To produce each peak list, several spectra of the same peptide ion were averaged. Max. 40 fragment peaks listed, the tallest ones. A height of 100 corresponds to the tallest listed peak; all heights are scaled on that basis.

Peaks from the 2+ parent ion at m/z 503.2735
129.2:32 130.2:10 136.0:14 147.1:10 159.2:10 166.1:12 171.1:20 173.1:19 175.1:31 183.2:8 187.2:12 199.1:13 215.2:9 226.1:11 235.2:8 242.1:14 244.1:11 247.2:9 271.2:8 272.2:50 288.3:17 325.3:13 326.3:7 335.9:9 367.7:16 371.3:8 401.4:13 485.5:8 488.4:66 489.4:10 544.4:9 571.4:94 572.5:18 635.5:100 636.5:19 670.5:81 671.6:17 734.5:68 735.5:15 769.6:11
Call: GDVVM(+15.99)SLLR
Probability: 99%
Modified residues: oxidation on M5 | Cleavages seen: 7 of 8
What each peak is: 175.1 y1; 288.3 y2; 401.4 y3; 488.4 y4; 635.5 y5; 734.5 y6; 173.1 b2; 272.2 b3; 371.3 b4; 271.2 y2-NH3; 244.1 a3; 489.4 y4 isotope; 636.5 y5 isotope; 735.5 y6 isotope

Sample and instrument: Source species: Zea mays. Which fragmentation method? HCD. Fragment m/z values are accurate only to about 0.5.